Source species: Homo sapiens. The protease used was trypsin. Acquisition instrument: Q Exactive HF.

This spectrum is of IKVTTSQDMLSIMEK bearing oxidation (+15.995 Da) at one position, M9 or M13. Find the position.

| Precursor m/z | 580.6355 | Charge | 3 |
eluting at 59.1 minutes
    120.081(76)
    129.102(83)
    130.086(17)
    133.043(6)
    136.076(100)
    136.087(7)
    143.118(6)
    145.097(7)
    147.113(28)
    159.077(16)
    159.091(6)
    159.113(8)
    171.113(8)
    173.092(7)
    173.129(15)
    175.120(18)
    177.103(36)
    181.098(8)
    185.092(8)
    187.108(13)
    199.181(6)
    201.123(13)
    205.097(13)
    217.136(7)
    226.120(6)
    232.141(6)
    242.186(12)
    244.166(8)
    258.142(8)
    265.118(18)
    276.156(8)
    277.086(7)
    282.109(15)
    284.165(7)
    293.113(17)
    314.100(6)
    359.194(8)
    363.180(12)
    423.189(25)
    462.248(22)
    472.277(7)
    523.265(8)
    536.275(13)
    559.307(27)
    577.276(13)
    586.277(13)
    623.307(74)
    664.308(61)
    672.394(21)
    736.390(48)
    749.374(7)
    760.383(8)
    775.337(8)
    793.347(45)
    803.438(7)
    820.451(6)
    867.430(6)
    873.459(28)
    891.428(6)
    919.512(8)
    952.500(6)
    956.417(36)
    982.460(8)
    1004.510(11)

The fragment evidence, y3 at 423.189, y5 at 623.307 and y6 at 736.390, agrees with M13 but not with M9. M13 is the modified position, so the peptide reads IKVTTSQDMLSIM[+15.9949]EK.

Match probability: 0.99
Interpreted peaks: 129.102 -> y1-H2O; 130.086 -> y1-NH3; 147.113 -> y1; 242.186 -> b2; 258.142 -> y2-H2O; 276.156 -> y2; 359.194 -> y3-CH4SO; 423.189 -> y3; 472.277 -> y4-CH4SO; 536.275 -> y4; 559.307 -> y5-CH4SO; 623.307 -> y5; 672.394 -> y6-CH4SO; 736.390 -> y6; 803.438 -> y7-CH4SO; 867.430 -> y7; 873.459 -> b8; 982.460 -> y8; 1004.510 -> b9